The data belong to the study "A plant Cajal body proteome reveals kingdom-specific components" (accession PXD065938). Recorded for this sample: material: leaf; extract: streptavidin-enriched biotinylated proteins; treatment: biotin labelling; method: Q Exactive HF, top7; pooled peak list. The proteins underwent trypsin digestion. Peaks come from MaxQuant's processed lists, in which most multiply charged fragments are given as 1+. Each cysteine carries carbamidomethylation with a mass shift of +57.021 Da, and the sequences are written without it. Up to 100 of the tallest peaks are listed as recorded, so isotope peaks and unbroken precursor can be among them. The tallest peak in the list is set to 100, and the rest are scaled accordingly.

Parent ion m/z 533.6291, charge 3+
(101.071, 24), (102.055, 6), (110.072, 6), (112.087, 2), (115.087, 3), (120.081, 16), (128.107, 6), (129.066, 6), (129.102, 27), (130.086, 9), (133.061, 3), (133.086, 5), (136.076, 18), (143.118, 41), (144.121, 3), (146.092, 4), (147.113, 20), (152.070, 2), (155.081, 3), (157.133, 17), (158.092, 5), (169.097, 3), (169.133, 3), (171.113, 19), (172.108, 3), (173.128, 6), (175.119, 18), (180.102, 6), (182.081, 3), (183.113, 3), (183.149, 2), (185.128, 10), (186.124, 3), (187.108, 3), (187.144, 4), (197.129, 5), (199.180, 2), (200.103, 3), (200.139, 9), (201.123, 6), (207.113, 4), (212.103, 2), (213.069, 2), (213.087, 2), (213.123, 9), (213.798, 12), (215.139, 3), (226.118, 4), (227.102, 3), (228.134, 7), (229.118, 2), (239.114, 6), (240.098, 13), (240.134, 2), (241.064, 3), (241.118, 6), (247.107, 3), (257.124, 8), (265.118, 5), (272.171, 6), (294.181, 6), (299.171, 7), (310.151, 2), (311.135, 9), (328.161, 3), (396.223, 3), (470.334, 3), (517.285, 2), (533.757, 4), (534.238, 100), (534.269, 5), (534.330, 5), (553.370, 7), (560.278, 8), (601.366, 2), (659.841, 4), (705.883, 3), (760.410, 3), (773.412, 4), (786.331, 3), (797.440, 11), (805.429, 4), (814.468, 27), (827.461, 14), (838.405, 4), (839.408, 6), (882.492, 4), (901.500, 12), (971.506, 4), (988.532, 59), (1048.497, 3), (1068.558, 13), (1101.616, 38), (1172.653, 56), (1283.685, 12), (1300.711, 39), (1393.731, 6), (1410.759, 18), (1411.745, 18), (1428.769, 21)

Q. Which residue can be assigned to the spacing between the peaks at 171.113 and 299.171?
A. The step is 128.058; glutamine (Q) has residue mass 128.059 and matches it.

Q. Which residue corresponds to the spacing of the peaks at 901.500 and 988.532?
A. That is a gap of 87.032, so it matches serine (S) (residue mass 87.032).

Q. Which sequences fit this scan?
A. AVQQAISSPAAFRPR
Match probability: 0.99

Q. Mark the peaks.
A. y1 +R = 175.119, y2 +P = 272.171, y7 = 814.468, y8 +S = 901.500, y9 +S = 988.532, y10 +I = 1101.616, y11 +A = 1172.653, y12 +Q = 1300.711, y13 +Q = 1428.769, b2 +AV = 171.113, b3 +Q = 299.171, y1-NH3 = 158.092, y7-NH3 = 797.440, y9-NH3 = 971.506, y12-NH3 = 1283.685, y13-H2O = 1410.759, y13-NH3 = 1411.745, y13-H2O++ = 705.883, a2 = 143.118, internal AI-CO = 157.133, internal PA = 169.097, internal QA-CO = 172.108, internal IS-CO = 173.128, internal IS-H2O = 183.113, internal AI = 185.128, internal QA = 200.103, internal VQ-CO = 200.139, internal IS = 201.123, internal VQ = 228.134, internal PAA = 240.134, internal QQ = 257.124, internal QQA = 328.161, Imm-Q = 101.071, Imm-R-NH3 = 112.087, Imm-F = 120.081, a2 13C = 144.121

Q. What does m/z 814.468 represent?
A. m/z 814.468 is identified as y7, representing the last 7 residues (PAAFRPR), charge 1+.

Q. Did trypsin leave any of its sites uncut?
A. Missed sites: 0.